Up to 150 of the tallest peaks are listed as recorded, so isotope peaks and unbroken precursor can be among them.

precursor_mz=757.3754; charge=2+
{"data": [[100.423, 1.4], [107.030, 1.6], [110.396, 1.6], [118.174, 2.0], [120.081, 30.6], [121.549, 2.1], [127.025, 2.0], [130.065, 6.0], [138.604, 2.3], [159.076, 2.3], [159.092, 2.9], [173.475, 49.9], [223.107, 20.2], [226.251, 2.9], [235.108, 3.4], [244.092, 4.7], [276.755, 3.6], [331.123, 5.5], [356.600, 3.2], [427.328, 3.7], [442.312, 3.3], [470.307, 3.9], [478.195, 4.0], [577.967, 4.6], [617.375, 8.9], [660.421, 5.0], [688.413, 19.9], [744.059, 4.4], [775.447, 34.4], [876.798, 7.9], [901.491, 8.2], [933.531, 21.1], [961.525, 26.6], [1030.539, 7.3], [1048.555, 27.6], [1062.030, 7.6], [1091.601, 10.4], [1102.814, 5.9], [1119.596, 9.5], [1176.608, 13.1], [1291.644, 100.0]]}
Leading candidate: RSIIFASWSAGDFG
Probability: 0.99
Elemental formula: C70H100N18O20
Theoretical neutral mass: 1512.7361 Da
Mass error: +0.1 ppm
Cleavages seen: 9 of 13
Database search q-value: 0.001
Species: Homo sapiens
Residues the ladder does not order: R1-I4, F13-G14
Peak labels: 120.081 immonium F, 159.076 AS internal, 159.092 immonium W, 223.107 y2, 244.092 AGD internal, 331.123 SAGD internal, 442.312 a4, 470.307 b4, 617.375 b5, 660.421 a6, 688.413 b6, 775.447 b7, 933.531 a8, 961.525 b8, 1030.539 b9-H2O, 1048.555 b9, 1091.601 a10, 1119.596 b10, 1176.608 b11, 1291.644 b12

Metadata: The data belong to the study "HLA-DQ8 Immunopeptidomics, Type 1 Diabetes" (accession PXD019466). Material from Homo sapiens was analysed. Peptides presented by HLA-DQ8 were immunopurified from one EBV-transformed B lymphoblastoid cell line to identify linear, spliced and modified peptides. The design is a single sample split into HPLC fractions, with no comparison between conditions. Conditions of this sample: material: B lymphoblastoid cells (EBV-transformed), HLA-DQ8 immunopurified peptides; extract: anti-HLA-DQ immunoaffinity, acid elution. Measurement was carried out with no protease digestion. Instrument for these spectra: Orbitrap Fusion.